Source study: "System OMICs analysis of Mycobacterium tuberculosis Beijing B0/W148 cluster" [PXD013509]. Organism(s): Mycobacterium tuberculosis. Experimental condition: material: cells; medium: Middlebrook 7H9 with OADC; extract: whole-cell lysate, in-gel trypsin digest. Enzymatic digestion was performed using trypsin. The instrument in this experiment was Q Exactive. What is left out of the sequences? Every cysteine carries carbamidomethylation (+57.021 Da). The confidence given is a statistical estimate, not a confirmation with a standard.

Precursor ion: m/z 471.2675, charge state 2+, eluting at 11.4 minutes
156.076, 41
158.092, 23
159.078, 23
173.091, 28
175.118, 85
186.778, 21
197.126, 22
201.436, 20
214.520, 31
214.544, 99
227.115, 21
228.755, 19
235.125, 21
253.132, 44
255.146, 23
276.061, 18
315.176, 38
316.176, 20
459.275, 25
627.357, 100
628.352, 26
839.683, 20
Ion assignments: 158.092: y1-NH3 | 159.078: b2 | 175.118: y1 | 315.176: b3 | 459.275: y4 | 627.357: y6
Peptide call: ASRPAVGQR 95%
Precursor mass error: +0.2 ppm; Share of listed intensity explained: 38%; Backbone bonds with an ion: 4 of 8; Protein: Rv2629 protein (ERS007741_00280, Q1W1F9); Neutral mass: 940.520 Da